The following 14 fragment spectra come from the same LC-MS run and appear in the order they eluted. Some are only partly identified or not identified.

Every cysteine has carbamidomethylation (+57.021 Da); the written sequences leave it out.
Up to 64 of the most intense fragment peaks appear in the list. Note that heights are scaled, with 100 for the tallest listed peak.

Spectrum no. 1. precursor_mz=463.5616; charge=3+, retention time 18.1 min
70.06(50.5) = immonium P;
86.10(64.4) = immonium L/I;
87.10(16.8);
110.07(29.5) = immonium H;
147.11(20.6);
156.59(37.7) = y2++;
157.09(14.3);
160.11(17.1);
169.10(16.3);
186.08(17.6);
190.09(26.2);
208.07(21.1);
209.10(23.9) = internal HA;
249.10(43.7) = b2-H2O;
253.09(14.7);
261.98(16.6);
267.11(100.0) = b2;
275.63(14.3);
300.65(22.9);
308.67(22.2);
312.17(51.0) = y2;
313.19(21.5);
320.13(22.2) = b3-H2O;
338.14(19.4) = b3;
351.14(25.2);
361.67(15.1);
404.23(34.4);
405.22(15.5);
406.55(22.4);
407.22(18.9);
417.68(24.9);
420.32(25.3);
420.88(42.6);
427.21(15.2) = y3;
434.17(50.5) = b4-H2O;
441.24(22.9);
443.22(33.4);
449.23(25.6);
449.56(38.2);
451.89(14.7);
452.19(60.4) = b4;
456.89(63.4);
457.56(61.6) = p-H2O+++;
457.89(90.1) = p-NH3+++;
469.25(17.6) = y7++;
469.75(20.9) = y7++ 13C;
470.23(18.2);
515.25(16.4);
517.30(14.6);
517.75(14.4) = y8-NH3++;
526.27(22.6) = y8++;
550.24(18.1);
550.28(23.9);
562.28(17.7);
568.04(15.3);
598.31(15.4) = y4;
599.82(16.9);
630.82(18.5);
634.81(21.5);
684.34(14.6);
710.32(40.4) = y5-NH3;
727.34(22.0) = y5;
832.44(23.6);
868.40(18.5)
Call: EHANPLEK[Carbamyl]DHR
Confidence: 90%
Theoretical neutral mass: 1387.6593 Da; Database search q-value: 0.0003; Stretches of unproven order: E1-H2, P5-L6, H10-R11

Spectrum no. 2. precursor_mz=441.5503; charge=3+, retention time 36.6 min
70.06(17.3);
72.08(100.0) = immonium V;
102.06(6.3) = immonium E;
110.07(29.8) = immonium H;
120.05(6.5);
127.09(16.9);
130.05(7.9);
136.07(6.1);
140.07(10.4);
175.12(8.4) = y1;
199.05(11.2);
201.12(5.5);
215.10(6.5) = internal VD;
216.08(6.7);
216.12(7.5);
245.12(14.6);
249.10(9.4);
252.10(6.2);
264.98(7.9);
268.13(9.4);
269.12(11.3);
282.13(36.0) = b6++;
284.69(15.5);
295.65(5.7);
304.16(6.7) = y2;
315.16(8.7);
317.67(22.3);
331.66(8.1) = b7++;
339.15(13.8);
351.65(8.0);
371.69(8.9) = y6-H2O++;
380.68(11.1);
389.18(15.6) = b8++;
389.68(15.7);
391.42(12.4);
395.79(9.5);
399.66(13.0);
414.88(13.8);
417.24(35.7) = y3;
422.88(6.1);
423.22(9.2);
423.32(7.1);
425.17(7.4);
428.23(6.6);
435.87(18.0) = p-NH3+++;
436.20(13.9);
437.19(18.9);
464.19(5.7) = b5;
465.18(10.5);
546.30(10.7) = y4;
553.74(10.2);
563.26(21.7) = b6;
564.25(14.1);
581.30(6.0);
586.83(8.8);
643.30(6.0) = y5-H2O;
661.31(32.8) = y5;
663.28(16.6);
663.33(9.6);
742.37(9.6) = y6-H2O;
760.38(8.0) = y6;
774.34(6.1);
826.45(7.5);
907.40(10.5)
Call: GGT[Dehydrated]EHVVDELER
Confidence: 50%
Next best: GGTE[Dehydrated]HVVDELER (35%); another sequence or form (15%)
Localization is not certain.

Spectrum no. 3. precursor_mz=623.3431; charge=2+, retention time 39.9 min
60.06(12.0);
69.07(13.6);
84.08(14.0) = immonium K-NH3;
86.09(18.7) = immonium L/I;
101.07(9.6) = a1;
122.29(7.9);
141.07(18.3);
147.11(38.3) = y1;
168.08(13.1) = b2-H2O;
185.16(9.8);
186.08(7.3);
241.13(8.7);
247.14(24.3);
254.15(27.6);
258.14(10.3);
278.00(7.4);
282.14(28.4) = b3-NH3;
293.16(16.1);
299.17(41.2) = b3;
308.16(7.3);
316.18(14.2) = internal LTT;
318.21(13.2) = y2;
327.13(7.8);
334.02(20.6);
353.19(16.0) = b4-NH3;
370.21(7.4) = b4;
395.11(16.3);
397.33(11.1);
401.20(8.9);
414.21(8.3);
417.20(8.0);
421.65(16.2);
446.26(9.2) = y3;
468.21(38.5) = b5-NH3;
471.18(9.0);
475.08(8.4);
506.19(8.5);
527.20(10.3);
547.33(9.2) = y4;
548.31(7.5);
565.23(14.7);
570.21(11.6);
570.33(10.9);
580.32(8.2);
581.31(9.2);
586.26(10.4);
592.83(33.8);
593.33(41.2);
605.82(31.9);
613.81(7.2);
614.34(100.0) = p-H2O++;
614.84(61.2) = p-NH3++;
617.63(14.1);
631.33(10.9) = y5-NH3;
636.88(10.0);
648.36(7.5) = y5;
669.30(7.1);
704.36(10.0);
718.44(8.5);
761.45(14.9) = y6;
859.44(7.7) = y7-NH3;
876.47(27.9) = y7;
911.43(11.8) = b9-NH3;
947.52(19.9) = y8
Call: QGIADLTTQK[Carbamyl]K
Confidence: 90%
Theoretical neutral mass: 1244.6725 Da; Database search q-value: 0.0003; Stretches of unproven order: Q1-I3

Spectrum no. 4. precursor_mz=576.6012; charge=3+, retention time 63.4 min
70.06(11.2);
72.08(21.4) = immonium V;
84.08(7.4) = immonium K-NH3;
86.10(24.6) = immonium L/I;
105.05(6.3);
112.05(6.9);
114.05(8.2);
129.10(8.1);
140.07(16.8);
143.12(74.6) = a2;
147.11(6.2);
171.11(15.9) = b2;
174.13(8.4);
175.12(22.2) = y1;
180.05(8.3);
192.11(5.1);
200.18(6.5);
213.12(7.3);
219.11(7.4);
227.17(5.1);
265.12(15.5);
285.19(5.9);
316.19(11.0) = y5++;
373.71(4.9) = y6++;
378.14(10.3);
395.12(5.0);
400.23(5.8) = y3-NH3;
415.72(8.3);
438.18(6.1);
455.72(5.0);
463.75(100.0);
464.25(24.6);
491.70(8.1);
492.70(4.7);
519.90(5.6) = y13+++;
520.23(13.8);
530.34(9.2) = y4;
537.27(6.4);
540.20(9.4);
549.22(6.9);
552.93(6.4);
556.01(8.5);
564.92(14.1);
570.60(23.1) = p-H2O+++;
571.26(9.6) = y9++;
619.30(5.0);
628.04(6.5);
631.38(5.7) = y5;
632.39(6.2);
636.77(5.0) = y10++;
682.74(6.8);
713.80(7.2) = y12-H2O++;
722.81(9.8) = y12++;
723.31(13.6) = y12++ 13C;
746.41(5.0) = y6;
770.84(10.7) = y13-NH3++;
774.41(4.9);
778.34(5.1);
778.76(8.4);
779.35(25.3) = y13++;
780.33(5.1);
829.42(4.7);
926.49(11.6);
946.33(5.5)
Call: AVLGDMELDDTLNKR and a calcium ion in place of two protons (+37.947 Da), position not fixed by the fragments
Confidence: 90%

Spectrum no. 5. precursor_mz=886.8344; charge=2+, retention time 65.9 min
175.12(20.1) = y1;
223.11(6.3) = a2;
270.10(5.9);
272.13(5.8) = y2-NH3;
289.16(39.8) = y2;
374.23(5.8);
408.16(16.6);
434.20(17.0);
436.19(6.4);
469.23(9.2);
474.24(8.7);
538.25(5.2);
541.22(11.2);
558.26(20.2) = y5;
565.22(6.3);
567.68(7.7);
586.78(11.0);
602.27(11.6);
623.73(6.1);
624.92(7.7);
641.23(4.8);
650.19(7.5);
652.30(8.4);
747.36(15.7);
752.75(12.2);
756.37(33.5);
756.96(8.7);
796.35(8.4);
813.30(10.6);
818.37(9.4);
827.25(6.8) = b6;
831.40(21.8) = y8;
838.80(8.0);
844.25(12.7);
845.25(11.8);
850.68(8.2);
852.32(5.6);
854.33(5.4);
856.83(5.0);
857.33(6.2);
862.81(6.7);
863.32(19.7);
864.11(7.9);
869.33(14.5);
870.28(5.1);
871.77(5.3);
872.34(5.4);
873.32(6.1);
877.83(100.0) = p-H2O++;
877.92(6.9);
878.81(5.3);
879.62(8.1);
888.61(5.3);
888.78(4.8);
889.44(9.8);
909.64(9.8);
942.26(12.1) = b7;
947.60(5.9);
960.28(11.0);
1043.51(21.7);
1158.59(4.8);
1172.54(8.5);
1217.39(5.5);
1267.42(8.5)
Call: SYFEMMDSSVPGDNR with a calcium ion in place of two protons (+37.947 Da); the site is not settled
Confidence: 40%
Next best: another sequence or form (60%)

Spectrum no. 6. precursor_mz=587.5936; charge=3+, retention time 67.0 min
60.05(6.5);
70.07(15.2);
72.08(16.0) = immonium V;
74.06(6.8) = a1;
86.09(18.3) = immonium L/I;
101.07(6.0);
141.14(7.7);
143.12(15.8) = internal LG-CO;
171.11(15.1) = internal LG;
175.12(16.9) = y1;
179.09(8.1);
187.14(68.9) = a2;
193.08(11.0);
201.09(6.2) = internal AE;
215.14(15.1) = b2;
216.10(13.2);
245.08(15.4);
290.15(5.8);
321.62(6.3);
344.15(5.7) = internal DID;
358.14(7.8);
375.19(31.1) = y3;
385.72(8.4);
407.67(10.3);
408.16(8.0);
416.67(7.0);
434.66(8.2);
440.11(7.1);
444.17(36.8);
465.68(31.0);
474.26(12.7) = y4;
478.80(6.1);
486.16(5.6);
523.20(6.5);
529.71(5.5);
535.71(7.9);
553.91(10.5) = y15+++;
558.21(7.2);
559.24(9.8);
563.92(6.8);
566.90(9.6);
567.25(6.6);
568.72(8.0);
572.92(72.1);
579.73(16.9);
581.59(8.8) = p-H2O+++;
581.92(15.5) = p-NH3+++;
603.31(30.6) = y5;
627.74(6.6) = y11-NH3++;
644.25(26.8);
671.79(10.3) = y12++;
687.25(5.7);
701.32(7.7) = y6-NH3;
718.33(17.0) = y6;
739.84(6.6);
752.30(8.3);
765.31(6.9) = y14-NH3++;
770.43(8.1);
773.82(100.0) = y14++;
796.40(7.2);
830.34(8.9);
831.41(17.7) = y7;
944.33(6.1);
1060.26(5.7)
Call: TLGFATEGDIDEVAER plus a calcium ion in place of two protons (+37.947 Da), site not determined
Confidence: 90%

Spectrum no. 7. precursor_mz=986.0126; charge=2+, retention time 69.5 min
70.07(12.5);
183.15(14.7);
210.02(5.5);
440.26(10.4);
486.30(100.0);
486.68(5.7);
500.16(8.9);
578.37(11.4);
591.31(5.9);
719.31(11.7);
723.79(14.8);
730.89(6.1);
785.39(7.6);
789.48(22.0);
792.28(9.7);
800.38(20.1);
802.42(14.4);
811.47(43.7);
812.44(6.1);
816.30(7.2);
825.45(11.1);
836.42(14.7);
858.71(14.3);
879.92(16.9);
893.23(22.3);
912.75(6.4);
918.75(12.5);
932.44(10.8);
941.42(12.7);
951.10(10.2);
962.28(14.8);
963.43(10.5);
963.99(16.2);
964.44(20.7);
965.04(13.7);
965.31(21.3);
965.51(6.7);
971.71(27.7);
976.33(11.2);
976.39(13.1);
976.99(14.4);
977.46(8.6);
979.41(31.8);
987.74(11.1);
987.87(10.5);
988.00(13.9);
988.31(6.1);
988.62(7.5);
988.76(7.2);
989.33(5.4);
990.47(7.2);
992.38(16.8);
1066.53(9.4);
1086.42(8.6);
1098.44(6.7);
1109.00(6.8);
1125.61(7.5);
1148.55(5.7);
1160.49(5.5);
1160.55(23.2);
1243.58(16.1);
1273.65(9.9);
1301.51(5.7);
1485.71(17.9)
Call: no peptide assigned

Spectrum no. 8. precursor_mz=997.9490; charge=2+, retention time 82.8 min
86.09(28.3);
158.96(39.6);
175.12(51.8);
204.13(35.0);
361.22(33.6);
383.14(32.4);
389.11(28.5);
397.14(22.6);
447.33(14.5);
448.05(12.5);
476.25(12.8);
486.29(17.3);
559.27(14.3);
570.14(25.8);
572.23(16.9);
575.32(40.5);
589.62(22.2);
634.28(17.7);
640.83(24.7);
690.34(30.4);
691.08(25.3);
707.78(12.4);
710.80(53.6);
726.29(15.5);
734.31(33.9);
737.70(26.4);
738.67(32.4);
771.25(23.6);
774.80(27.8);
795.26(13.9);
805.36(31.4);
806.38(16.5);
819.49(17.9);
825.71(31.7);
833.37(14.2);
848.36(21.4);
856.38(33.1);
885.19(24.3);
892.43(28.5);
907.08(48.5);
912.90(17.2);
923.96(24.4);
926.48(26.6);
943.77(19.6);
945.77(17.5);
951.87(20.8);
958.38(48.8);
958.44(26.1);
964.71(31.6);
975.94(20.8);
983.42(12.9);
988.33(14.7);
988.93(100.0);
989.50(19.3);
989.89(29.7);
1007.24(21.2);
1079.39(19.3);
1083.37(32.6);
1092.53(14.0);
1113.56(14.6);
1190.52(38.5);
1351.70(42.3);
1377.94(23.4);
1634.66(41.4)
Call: no confident match

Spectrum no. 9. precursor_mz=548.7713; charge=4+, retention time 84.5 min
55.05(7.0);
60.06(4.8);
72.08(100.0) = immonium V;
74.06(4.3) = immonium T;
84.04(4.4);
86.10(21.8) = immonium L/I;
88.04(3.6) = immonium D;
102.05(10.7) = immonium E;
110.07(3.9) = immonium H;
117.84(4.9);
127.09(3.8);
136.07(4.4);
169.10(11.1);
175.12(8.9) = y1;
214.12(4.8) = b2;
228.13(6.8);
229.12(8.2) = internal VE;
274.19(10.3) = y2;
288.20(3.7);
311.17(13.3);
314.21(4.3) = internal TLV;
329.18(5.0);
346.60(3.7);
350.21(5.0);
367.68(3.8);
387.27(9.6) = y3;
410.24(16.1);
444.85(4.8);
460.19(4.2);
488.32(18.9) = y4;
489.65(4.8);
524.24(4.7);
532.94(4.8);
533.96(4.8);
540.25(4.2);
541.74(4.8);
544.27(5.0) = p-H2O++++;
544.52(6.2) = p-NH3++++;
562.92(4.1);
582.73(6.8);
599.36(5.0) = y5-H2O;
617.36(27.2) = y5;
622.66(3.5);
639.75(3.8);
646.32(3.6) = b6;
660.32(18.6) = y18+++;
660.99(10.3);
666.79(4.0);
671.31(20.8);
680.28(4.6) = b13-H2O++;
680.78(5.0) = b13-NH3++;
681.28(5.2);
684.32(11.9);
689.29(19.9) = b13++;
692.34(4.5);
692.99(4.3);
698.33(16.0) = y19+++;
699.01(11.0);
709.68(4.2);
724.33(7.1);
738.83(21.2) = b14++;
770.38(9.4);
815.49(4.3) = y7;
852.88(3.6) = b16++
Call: VNDFVAHGTPSVDVVETLVR with a calcium ion in place of two protons (+37.947 Da); the site is not settled
Confidence: 90%

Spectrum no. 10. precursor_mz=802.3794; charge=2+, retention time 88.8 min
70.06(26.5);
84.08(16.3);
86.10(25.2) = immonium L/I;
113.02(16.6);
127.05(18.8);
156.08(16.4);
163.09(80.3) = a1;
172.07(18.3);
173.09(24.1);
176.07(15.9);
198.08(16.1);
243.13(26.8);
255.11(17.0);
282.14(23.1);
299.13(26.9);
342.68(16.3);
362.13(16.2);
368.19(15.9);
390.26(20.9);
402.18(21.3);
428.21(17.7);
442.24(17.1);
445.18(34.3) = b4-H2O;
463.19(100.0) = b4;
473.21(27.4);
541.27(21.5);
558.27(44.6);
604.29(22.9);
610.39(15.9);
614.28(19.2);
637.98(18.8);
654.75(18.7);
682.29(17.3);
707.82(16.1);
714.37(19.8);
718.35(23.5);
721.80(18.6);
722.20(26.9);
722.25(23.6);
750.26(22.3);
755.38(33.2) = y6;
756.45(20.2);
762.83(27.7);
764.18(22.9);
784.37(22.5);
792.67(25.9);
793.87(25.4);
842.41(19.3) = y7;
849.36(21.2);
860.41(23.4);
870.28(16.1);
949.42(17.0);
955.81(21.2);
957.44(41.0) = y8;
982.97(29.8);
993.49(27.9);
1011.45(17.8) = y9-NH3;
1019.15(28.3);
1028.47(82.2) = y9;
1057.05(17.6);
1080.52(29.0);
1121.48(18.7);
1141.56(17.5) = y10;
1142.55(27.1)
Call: [Carbamyl]-FGNTLADSGFQTFR
Confidence: 40%
Next best: another sequence or form (60%)

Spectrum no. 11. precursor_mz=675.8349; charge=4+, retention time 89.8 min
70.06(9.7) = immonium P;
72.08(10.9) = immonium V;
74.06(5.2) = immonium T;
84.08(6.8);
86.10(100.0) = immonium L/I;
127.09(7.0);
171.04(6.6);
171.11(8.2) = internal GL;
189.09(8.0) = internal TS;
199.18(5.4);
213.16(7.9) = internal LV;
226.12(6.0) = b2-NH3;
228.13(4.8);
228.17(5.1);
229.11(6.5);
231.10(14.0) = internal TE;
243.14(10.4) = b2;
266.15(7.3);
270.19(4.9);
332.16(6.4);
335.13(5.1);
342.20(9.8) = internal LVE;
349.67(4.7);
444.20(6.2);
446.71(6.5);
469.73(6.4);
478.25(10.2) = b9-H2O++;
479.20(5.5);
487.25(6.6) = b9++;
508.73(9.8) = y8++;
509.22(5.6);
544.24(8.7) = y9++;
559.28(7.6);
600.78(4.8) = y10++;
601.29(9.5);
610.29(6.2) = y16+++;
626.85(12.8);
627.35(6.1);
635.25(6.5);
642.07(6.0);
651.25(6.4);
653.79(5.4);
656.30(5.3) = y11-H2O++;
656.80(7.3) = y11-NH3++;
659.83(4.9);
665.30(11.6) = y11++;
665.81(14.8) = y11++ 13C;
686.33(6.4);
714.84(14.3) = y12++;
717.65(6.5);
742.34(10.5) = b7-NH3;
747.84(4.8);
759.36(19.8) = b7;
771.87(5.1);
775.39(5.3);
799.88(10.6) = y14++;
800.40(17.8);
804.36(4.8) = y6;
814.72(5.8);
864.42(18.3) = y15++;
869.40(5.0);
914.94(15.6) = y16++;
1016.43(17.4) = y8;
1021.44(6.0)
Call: AK[Carbamyl]TSVDNITEGLVELAPDHEDTFR
Confidence: 25%
Next best: [Carbamyl]-AKTSVDNITEGLVELAPDHEDTFR (10%); another sequence or form (65%)
Localization is not certain.

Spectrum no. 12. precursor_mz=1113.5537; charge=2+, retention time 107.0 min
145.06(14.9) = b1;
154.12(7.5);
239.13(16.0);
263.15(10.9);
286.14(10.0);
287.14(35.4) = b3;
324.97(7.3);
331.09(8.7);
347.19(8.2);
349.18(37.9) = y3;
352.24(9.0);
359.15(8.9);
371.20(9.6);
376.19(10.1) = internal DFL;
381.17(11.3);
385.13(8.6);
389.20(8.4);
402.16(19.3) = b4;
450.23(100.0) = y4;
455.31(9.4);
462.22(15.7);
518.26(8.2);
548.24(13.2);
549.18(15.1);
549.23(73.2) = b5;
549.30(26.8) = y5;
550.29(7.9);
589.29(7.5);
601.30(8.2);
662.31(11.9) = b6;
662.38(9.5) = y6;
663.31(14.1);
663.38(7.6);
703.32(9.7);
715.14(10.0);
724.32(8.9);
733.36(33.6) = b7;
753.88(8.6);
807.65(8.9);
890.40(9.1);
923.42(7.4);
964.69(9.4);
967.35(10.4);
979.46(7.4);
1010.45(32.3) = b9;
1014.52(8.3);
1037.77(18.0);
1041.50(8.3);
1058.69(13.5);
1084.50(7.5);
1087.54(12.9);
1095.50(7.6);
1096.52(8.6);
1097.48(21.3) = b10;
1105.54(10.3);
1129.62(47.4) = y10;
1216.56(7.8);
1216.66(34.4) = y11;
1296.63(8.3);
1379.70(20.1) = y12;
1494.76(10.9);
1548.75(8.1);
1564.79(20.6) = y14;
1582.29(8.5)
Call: [Carbamyl]-TAADFLANYSPEQILVTSSR
Confidence: 90%
Theoretical neutral mass: 2225.0964 Da; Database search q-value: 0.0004; Stretches of unproven order: P11-I14, S18-R20

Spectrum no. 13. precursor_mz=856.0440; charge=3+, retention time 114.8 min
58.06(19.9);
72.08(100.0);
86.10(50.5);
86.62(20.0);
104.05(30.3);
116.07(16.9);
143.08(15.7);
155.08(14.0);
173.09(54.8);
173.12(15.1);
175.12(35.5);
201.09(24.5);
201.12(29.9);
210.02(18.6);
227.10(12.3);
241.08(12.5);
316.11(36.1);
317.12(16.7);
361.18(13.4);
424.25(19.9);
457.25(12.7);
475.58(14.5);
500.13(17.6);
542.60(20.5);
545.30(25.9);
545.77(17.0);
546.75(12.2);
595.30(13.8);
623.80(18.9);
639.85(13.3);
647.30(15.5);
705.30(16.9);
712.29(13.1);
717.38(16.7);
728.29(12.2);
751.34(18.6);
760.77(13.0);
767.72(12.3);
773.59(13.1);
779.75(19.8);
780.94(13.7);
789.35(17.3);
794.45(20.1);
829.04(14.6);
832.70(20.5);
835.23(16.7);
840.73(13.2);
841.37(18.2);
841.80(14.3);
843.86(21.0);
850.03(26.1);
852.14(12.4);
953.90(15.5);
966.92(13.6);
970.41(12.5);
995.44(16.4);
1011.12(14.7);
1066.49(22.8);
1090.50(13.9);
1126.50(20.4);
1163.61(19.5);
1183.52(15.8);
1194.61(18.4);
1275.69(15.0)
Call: unknown

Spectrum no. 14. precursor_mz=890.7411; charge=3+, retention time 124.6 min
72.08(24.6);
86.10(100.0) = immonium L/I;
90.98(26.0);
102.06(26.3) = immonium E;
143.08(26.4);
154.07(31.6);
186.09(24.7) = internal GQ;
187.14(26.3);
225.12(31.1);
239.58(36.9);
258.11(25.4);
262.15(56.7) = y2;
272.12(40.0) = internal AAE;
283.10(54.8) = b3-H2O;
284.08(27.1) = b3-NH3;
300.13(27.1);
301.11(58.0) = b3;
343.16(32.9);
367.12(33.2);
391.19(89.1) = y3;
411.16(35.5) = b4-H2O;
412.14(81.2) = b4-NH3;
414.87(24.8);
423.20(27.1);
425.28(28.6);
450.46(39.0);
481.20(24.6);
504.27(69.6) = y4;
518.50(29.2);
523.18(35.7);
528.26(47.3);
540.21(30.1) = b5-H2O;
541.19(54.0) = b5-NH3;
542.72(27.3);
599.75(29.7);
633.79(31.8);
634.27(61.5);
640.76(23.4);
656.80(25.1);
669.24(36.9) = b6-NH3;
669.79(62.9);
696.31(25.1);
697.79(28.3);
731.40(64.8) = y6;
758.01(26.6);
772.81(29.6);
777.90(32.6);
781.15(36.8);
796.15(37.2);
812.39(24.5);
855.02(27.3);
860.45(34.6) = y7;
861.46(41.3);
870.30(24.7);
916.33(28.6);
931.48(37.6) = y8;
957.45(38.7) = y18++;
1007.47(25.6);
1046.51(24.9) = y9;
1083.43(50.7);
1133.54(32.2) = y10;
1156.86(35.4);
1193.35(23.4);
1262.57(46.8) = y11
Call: QDGQEQAD[Dehydrated]DIIAAAESDAENILESR
Confidence: 35%
Next best: QDGQEQADD[Dehydrated]IIAAAESDAENILESR (35%); QDGQE[Dehydrated]QADDIIAAAESDAENILESR (10%); another sequence or form (20%)
Localization is not certain.

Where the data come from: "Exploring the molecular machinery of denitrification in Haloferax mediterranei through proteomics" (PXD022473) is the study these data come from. The sample originates from Haloferax mediterranei ATCC 33500. Recorded for this sample: strain: R-4 (ATCC 33500); material: membrane fraction (detergent micelles); genotype: wild type; treatment: anaerobic with 50 mM nitrate (denitrifying); time: 6 days anaerobic incubation; medium: 20% salt water with 0.5% yeast extract; extract: Triton X-100 solubilised membrane proteins; method: reversed-phase peptide LC, positive ESI QTOF, Auto MS/MS. Digestion enzyme: trypsin. Fragmented using CID.